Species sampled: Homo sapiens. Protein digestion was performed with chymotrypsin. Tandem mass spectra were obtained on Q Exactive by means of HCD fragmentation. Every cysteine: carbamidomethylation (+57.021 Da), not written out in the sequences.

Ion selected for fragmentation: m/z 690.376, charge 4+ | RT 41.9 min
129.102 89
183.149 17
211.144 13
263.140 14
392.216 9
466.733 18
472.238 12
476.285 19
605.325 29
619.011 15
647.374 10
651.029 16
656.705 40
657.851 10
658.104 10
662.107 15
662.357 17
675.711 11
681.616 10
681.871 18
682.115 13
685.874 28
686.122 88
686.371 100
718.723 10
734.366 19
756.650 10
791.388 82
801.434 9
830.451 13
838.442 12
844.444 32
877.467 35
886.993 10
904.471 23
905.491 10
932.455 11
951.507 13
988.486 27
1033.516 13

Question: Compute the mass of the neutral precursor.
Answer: From (m/z − 1.00728) × 4 we get 2757.475 Da.

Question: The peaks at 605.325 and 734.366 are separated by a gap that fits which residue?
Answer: gap=129.041; residue=glutamate (E); residue mass=129.043

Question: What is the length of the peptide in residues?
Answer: 23 residues long.

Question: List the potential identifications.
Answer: KVEDKEKELEKIKQELGEESTRL
Confidence in the match: confident, 99%

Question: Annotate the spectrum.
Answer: {"211.144": "b2-NH3", "472.238": "b4", "476.285": "y4", "605.325": "y5", "619.011": "b15³⁺", "656.705": "b16³⁺", "675.711": "b17³⁺", "685.874": "parent-H2O⁴⁺", "686.122": "parent-NH3⁴⁺", "686.371": "parent-NH3⁴⁺ iso1", "718.723": "b18³⁺", "734.366": "y6", "791.388": "y7", "801.434": "y20³⁺", "830.451": "y14²⁺", "844.444": "y21³⁺", "877.467": "y22³⁺", "886.993": "y15²⁺", "904.471": "y8", "951.507": "y16²⁺", "1033.516": "y9"}

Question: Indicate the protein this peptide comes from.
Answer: Protein PRRC2B (PRRC2B, Q5JSZ5), residues 951 to 973.